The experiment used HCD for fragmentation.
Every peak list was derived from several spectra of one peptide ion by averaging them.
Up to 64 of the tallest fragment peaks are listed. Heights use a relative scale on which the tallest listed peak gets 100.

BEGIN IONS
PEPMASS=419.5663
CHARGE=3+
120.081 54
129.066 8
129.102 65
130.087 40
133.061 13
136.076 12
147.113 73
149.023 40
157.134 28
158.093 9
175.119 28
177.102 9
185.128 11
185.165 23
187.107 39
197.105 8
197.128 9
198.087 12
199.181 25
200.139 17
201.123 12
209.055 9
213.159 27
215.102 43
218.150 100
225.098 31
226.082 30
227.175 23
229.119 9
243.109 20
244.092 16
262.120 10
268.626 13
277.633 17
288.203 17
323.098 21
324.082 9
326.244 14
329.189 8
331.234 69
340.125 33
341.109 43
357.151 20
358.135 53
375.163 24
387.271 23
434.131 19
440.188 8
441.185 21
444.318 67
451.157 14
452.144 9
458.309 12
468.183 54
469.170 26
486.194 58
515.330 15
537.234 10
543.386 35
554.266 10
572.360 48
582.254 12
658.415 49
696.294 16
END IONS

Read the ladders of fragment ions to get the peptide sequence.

The 3+ precursor ion, m/z 419.5663, has neutral mass 1255.677 Da.

y series, read from the C-terminus, beginning at water plus a proton (19.018):
y1 147.113: +128.095 = K
y2 218.150: +71.037 = A
y3 331.234: +113.084 = L/I
y4 444.318: +113.084 = L/I
y5 543.386: +99.068 = V
y6 658.415: +115.029 = D
Last y -> MH+ (whole peptide): 598.27 = a gap that this step does not resolve

The b series goes from the N-terminus, and its starting value is a proton (1.007):
b2 243.109: +242.102 = maybe N + Q; order not shown
b3 358.135: +115.026 = D
b4 486.194: +128.059 = Q

Joining the ladders at b 486.194 and y 658.415: 113.08 = L/I

Reading, N- to C-terminus: [242.102 Da]DQLDVLLAK (unresolved stretches are given as masses). Mass does not tell L from I, so L stands for either.

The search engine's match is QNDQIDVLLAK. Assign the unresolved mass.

Gap 242.102 -> QN (242.102)
The whole peptide comes to 1255.677 Da, against 1255.677 measured.

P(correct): 99%
Peaks accounted for:
| m/z | ion |
|---|---|
| 129.102 | y_1-H2O |
| 130.087 | y_1-NH3 |
| 147.113 | y_1 |
| 157.134 | int LA-CO |
| 185.128 | int LA |
| 185.165 | int VL-CO |
| 187.107 | int DV-CO |
| 199.181 | int LL-CO |
| 200.139 | y_2-H2O |
| 201.123 | y_2-NH3 |
| 213.159 | int VL |
| 215.102 | int DV |
| 218.150 | y_2 |
| 225.098 | b_2-H2O |
| 226.082 | b_2-NH3 |
| 227.175 | int LL |
| 229.119 | int ID |
| 243.109 | b_2 |
| 244.092 | int DQ |
| 326.244 | int VLL |
| 331.234 | y_3 |
| 340.125 | b_3-H2O |
| 341.109 | b_3-NH3 |
| 358.135 | b_3 |
| 444.318 | y_4 |
| 468.183 | b_4-H2O |
| 469.170 | b_4-NH3 |
| 486.194 | b_4 |
| 543.386 | y_5 |
| 582.254 | b_5-NH3 |
| 658.415 | y_6 |
| 696.294 | b_6-H2O |